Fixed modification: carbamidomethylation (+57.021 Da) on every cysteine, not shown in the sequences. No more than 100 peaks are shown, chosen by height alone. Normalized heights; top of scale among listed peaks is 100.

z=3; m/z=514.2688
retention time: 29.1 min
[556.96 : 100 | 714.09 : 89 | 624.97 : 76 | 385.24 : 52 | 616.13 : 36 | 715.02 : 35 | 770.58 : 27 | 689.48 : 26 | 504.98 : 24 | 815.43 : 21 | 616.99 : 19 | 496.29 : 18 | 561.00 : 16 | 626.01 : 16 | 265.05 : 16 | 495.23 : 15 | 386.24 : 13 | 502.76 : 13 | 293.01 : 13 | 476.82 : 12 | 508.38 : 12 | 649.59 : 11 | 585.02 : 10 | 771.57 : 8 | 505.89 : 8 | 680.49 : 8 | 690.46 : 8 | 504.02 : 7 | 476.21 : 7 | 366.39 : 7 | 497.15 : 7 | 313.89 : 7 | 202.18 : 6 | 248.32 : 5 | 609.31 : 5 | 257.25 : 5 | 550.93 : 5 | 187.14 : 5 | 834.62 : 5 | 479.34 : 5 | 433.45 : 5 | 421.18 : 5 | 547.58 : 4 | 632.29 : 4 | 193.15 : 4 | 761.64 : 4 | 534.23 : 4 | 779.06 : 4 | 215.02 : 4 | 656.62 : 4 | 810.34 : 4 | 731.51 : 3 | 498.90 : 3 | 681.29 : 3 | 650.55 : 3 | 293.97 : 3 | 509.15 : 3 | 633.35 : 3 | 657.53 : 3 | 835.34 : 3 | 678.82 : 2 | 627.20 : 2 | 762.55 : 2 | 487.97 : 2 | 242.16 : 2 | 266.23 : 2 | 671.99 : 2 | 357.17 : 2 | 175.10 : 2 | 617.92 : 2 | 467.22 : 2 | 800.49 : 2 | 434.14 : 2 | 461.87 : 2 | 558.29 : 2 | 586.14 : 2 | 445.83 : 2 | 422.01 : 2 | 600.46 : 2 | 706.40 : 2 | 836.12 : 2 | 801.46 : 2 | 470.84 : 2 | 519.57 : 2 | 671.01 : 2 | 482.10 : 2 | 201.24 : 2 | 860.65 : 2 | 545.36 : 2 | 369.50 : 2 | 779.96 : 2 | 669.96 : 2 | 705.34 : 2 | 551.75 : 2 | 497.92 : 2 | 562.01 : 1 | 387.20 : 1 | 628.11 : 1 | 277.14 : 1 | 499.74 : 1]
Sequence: YEQIFEVEDLKK
Confidence in the match: 99%
Molecular formula: C71H109N15O23
Measured neutral mass: 1539.785 Da
Order not fixed by the main ion series: Y1-E2, F5-E6, E8-K12
Ions assigned:
a2	265.05
b2	293.01
y6²⁺	366.39
b3	421.18
b3 13C	422.01
y8-H2O²⁺	495.23
p-H2O³⁺	508.38
b4	534.23
y9²⁺	561.00
y10²⁺	624.97
y5	632.29
y6	731.51
b6	810.34

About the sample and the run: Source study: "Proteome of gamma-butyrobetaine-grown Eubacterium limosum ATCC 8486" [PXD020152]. This one is from Eubacterium limosum. The sample: strain: ATCC 8486; genome: CP019962.1; material: cells; treatment: gamma-butyrobetaine as growth substrate; dose: 50 mM; medium: defined anaerobic low salt medium. The peptides come from proteins digested with trypsin. Mass spectrometer used: Orbitrap Fusion. Fragment masses are of low resolution, good to about 0.5 m/z.